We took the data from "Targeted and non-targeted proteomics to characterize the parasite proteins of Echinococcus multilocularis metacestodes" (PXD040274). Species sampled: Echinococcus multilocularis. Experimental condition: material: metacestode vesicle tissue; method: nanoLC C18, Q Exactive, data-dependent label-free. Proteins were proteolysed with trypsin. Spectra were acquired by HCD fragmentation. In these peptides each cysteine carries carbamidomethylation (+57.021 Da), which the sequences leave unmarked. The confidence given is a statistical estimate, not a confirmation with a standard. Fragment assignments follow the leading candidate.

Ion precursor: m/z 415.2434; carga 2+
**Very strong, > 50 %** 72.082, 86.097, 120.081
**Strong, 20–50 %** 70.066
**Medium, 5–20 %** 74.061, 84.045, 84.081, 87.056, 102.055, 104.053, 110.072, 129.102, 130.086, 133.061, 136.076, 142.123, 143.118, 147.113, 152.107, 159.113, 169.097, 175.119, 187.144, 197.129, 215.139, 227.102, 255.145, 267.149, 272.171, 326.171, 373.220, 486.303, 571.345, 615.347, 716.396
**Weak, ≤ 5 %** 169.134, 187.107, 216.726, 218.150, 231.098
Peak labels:
175.119 y1
272.171 y2
373.220 y3
486.303 y4
615.347 y5
716.396 y6
215.139 b2
255.145 y2-NH3
197.129 b2-H2O
326.171 b3-H2O
187.144 a2
231.098 internal TE
70.066 immonium P
74.061 immonium T
84.045 immonium E-H2O
86.097 immonium L/I
102.055 immonium E
Possible identities: {"LTELTPR": "99%"}
Calculated mass: 828.4705 Da
Share of listed intensity explained: 49%
Bond coverage: 6 of 6
Protein: Expressed conserved protein (EmuJ_000756700, A0A068YCT4)
Position in protein: 406-412
Organism: Echinococcus multilocularis
Precursor neutral mass: 828.472 Da